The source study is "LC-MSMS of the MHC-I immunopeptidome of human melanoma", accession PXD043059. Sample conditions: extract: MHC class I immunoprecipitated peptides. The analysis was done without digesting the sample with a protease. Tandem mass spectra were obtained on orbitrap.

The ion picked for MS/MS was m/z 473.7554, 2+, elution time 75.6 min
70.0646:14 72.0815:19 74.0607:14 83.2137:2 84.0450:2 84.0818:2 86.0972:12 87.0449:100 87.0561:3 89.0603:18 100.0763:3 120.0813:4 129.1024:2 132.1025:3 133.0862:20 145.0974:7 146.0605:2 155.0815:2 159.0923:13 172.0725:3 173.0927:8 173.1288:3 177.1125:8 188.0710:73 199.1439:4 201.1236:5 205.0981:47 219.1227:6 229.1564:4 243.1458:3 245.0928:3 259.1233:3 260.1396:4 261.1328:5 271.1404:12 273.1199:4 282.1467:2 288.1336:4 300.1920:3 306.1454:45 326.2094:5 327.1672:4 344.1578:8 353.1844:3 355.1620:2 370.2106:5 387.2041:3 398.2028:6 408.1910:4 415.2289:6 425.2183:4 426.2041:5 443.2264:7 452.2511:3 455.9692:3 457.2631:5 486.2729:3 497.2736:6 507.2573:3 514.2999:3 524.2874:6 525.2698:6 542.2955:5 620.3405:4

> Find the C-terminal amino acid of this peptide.
Tryptophan, written W.

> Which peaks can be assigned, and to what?
205.0981 (y1); 306.1454 (y2); 173.0927 (b2); 344.1578 (b4); 443.2264 (b5); 542.2955 (b6); 288.1336 (y2-H2O); 387.2041 (y3-H2O); 486.2729 (y4-H2O); 155.0815 (b2-H2O); 425.2183 (b5-H2O); 426.2041 (b5-NH3); 524.2874 (b6-H2O); 525.2698 (b6-NH3); 145.0974 (a2); 415.2289 (a5); 514.2999 (a6); 271.1404 (internal NGV); 273.1199 (internal TNG); 300.1920 (internal VVT); 370.2106 (internal NGVV); 72.0815 (imm V); 74.0607 (imm T); 87.0561 (imm N); 159.0923 (imm W)

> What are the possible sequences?
- ATNGVVVTW (0.99)